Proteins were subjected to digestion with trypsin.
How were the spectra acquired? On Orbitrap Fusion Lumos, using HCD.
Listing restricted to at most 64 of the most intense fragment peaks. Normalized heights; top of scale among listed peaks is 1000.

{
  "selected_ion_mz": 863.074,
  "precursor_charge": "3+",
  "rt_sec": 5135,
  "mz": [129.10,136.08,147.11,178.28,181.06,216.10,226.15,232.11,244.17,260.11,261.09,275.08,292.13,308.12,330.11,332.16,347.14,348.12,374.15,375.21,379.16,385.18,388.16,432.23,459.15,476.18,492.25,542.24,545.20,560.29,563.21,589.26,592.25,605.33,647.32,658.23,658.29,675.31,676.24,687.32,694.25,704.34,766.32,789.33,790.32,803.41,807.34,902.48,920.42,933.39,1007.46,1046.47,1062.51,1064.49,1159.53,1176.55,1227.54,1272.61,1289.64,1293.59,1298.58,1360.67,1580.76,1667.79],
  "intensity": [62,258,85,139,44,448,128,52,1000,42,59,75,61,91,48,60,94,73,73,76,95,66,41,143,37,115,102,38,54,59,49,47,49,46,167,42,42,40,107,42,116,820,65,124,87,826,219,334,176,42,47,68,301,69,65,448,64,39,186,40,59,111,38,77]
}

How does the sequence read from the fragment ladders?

The precursor at m/z 863.074 with charge 3+ has a neutral mass of 2586.200 Da.

Starting from water plus a proton (19.018), the y series reads from the C-terminus:
y1 147.11: +128.09 = K
y2 244.17: +97.06 = P
y3 375.21: +131.04 = M
y4 432.23: +57.02 = G
y5 560.29: +128.06 = Q
y6 647.32: +87.03 = S
y7 704.34: +57.02 = G
y8 803.41: +99.07 = V
y9 902.48: +99.07 = V
y10 1062.51: +160.03 = C(+57.02)
y11 1176.55: +114.04 = N
y12 1289.64: +113.09 = L/I
y13 1360.67: +71.03 = A
y15 1580.76: +220.09 = possibly G + Y (order not shown)
y16 1667.79: +87.03 = S
Interval from the last y ion to the full peptide (MH+): 919.42 = residues not identified by this step

b ions, from the N-terminus, starting at a proton (1.007):
b2 216.10: +215.09 = possibly N + T, or Q + S (order not shown)
b3 347.14: +131.04 = M
b4 476.18: +129.04 = E
b5 563.21: +87.03 = S
b6 694.25: +131.04 = M
b7 807.34: +113.09 = L/I
b8 920.42: +113.08 = L/I
b9 1007.46: +87.04 = S
b11 1227.54: +220.08 = possibly G + Y (order not shown)
b12 1298.58: +71.04 = A

These steps get as far as <gap 215.09>MESMLLS<gap 220.08>ALNC[+57.0215]VVGSQGMPK, leaving the gaps open. Any L could be I.

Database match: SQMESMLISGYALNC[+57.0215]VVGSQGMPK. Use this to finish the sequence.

215.09: SQ, 215.091 by calculation
220.08: GY, 220.085 by calculation
Whole peptide: calculated 2586.195 Da, measured 2586.200.

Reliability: 0.99
Fragment annotation:
y1-H2O: 129.10
Imm-Y: 136.08
y1: 147.11
b2: 216.10
y2-H2O: 226.15
internal QM-CO: 232.11
y2: 244.17
internal QM: 260.11
internal ME: 261.09
internal NC[+57.0215]: 275.08
internal GYA: 292.13
internal SGY: 308.12
b3-NH3: 330.11
internal SML: 332.16
b3: 347.14
internal MES: 348.12
internal NC[+57.0215]V: 374.15
y3: 375.21
internal SGYA: 379.16
internal LNC[+57.0215]: 388.16
y4: 432.23
b4-NH3: 459.15
b4: 476.18
b5-H2O: 545.20
y5: 560.29
b5: 563.21
y6: 647.32
b6-H2O: 676.24
y7-NH3: 687.32
b6: 694.25
y7: 704.34
b7-H2O: 789.33
y8: 803.41
b7: 807.34
y9: 902.48
b8: 920.42
b9: 1007.46
b10-H2O: 1046.47
y10: 1062.51
y11-NH3: 1159.53
y11: 1176.55
b11: 1227.54
y12-NH3: 1272.61
y12: 1289.64
b12: 1298.58
y13: 1360.67
y15: 1580.76
y16: 1667.79